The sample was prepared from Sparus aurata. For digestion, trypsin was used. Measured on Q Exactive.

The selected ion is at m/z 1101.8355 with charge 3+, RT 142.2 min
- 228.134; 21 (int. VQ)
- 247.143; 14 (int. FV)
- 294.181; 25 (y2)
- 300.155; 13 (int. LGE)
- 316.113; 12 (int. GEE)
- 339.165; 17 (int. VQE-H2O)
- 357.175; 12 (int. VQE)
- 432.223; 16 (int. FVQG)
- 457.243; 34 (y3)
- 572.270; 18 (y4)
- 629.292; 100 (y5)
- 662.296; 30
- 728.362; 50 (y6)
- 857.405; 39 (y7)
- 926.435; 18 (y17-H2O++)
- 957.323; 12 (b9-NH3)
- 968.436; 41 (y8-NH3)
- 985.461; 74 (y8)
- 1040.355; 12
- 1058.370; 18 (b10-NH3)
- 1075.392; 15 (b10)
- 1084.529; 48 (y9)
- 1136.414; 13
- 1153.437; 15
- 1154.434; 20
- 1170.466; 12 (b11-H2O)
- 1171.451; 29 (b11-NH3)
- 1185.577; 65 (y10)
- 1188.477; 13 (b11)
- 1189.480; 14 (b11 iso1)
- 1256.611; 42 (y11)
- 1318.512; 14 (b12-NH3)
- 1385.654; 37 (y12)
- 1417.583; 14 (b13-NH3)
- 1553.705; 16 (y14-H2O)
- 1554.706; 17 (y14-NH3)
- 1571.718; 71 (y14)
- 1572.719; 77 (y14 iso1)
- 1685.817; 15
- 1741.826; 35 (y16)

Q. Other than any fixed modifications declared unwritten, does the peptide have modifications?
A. Negative.

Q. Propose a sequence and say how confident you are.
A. GEQDNSDNNTIFVQGLGEEATVQEVGDYFK
P(correct): 0.99
Other candidates: n/a

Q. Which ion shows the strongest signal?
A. The ion y5 accounts for m/z 629.292: the last 5 residues (GDYFK), charge 1+.